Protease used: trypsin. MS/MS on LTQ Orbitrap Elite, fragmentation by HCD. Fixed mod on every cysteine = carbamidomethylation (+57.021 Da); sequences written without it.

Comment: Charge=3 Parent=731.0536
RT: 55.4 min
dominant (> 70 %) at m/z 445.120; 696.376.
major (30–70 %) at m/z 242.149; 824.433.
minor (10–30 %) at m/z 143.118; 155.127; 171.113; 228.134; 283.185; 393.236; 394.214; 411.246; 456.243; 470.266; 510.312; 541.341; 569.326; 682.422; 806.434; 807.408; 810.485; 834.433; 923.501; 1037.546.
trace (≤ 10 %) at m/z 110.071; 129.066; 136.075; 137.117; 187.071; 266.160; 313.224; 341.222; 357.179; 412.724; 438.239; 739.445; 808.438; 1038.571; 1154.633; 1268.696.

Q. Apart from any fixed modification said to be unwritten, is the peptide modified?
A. Yes. Mods: a heavy SILAC label on K22.

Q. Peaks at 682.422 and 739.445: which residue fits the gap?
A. Peak-to-peak difference 57.023; matches glycine (G), residue mass 57.021.

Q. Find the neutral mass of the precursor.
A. The m/z less the proton mass (1.00728), all multiplied by 3, is 2190.139 Da.

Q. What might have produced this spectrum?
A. AGLVDILGASGAENVQGEVQQK[Label:13C(6)15N(2)] (almost certain)

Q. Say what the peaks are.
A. y1 155.127, y2 283.185, y3 411.246, y4 510.312, y6 696.376, y7 824.433, y7^2+ 412.724, y8 923.501, y9 1037.546, b2 129.066, b3 242.149, b4 341.222, b5 456.243, b6 569.326, b7 682.422, b8 739.445, b9 810.485, y1-18 137.117, y2-17 266.160, y3-18 393.236, y3-17 394.214, y7-18 806.434, y7-17 807.408, b5-18 438.239, a4 313.224, int(GL-28) 143.118, int(GL) 171.113, int(GE) 187.071, int(VQ) 228.134, int(EVQ) 357.179